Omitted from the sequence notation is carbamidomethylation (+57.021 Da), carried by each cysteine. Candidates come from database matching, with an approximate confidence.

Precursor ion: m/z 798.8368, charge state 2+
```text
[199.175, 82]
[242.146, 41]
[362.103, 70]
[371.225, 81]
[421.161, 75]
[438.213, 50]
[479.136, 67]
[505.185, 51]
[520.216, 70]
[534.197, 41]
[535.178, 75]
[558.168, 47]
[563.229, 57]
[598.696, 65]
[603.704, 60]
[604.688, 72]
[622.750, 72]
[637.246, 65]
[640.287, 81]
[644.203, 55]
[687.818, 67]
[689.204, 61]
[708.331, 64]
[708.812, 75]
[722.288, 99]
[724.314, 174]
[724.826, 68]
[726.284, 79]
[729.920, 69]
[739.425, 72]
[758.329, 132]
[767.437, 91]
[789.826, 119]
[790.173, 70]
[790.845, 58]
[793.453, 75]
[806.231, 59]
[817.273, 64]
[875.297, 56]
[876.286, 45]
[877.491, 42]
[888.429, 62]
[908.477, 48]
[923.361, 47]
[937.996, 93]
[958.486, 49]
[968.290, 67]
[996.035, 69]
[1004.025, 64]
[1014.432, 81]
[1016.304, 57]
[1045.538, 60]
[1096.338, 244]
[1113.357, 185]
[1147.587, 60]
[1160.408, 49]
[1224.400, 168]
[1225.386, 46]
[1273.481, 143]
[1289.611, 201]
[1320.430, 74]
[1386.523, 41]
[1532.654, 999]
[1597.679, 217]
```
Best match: CM(+15.99)EDHDYEQLLK 0.99
Mods: oxidation on M2 | Elemental formula: C66H101N17O25S2 | Theoretical neutral mass: 1595.6596 Da | Intensity explained: 20% | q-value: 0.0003 | From protein: L-amino-acid oxidase (Il4i1, O09046) | Taxon: Mus musculus | Order not shown by the fragments: C1-M2, E3-D4, Y7-E8, L10-K12
Peak labels:
* 793.453 = y6
* 908.477 = y7
* 1045.538 = y8
* 1289.611 = y10
* 689.204 = b5
* 1096.338 = b8
* 1224.400 = b9
* 1160.408 = b9-CH4SO
* 603.704 = b9-H2O(2+)
* 1273.481 = b10-CH4SO
* 789.826 = precursor-H2O(2+)

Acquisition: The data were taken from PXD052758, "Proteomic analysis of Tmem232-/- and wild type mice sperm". Biological source: Mus musculus. Conditions of this sample: material: sperm from caudal epididymis; time: 8 weeks old; multiplexed genotypes: Tmem232 knockout and wild type. Digest: trypsin. Instrument of acquisition: timsTOF Pro. Fragments with a clear isotope pattern were recalculated as singly charged ions.